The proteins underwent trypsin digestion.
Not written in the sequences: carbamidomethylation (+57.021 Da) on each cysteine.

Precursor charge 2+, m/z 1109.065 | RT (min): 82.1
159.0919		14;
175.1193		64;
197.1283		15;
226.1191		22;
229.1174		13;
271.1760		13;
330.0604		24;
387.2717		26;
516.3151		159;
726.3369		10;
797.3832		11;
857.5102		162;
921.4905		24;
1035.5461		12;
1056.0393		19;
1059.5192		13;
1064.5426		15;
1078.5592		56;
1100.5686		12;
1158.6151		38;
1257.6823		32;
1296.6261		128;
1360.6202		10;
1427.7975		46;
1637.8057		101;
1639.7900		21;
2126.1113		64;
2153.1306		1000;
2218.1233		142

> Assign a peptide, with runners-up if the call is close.
M(ox)VEREEAVVWDILDEVIR, 99%

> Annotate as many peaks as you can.
159.0919 W immonium | 175.1193 y1 | 271.1760 y2-NH3 | 387.2717 y3 | 516.3151 y4 | 726.3369 b6-CH4SO | 797.3832 b7-CH4SO | 857.5102 y7 | 921.4905 y15++ | 1035.5461 y17++ | 1059.5192 b9 | 1158.6151 y9 | 1257.6823 y10 | 1296.6261 b11-CH4SO | 1360.6202 b11 | 1427.7975 y12

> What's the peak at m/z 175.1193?
m/z 175.1193, ion y1, the last residue (R), charge 1+.

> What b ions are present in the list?
b9 and b11.

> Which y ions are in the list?
y1, y3, y4, y7, y9, y10, y12, y15 and y17.